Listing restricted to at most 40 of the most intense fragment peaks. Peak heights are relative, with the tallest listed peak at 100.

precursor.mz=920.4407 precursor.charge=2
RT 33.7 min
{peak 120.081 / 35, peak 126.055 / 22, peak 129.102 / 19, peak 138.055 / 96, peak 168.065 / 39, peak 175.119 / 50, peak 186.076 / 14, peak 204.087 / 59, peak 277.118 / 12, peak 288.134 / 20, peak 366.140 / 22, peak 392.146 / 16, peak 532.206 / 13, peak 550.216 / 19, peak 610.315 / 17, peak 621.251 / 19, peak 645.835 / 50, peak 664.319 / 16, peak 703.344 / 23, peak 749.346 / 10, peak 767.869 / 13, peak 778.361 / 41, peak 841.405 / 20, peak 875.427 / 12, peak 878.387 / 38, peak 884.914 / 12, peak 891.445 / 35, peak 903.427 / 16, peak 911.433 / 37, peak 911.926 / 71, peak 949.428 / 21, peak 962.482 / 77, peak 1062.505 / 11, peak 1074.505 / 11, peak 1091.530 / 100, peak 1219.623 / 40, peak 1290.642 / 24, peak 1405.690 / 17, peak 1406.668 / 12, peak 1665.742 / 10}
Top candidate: ASFEDAKEALNSC[Carbamidomethyl]NKR (almost certain, 99%)
PTMs: carbamidomethylation on C13
Intensity explained: 74%
Cleavages seen: 12 of 15
Protein: Nucleolin (NCL, P19338)
Position in protein: 531-546
Taxon: Homo sapiens
Peaks accounted for:
120.08	F immonium
175.12	y1
277.12	int. FE
288.13	b3-H2O
392.15	int. FED
532.21	b5-H2O
550.22	b5
610.32	y10(2+)
621.25	b6
645.84	y11(2+)
664.32	y5
703.34	y12(2+)
749.35	b7
767.87	y13(2+)
778.36	y6
841.41	y14(2+)
878.39	b8
884.91	y15(2+)
891.45	y7
911.43	precursor-H2O(2+)
911.93	precursor-NH3(2+)
949.43	b9
962.48	y8
1062.51	b10
1074.51	y9-NH3
1091.53	y9
1219.62	y10
1290.64	y11
1405.69	y12
1665.74	b15

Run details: Derived from Homo sapiens. Recorded for this sample: extract: whole proteome; method: triplex SILAC (light/medium/heavy), basic reversed-phase fractionation, Q Exactive; silac mix: light DMSO, medium lenalidomide 1 uM, heavy lenalidomide 10 uM; fraction: 02. MS/MS fragmentation: HCD.